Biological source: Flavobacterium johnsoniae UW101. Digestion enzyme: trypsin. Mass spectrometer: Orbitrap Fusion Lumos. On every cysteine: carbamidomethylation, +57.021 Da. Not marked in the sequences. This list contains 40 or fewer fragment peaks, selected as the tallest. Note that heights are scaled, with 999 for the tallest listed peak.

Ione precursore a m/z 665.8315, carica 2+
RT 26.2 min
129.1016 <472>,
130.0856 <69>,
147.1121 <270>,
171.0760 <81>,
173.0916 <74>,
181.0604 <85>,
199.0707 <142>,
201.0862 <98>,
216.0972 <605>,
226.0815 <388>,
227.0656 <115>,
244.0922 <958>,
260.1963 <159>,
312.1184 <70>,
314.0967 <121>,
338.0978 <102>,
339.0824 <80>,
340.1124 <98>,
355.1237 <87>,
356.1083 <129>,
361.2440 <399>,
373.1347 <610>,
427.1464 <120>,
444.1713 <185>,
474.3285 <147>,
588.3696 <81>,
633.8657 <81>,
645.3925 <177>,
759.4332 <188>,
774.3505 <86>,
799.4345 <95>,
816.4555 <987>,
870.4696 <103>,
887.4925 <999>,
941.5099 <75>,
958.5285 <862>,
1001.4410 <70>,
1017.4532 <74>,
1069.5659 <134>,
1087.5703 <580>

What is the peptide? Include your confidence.
NEEAAGNGNITLK
Posterior probability: 99%

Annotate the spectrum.
y1-H2O at 129.1016; y1-NH3 at 130.0856; y1 at 147.1121; int(EA-CO) at 173.0916; int(EA) at 201.0862; a2 at 216.0972; b2-H2O at 226.0815; b2-NH3 at 227.0656; b2 at 244.0922; y2 at 260.1963; b3-H2O at 355.1237; b3-NH3 at 356.1083; y3 at 361.2440; b3 at 373.1347; b4-NH3 at 427.1464; b4 at 444.1713; y4 at 474.3285; y5 at 588.3696; y6 at 645.3925; y7 at 759.4332; y8-NH3 at 799.4345; y8 at 816.4555; y9-NH3 at 870.4696; y9 at 887.4925; y10-NH3 at 941.5099; y10 at 958.5285; y11-H2O at 1069.5659; y11 at 1087.5703

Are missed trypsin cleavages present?
It has none.

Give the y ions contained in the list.
y1, y2, y3, y4, y5, y6, y7, y8, y9, y10 and y11.

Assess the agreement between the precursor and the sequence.
We calculate m/z 665.8335, so the error is -3.0 ppm.

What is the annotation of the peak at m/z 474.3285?
That peak, m/z 474.3285, is y4: the last 4 residues (ITLK), charge 1+.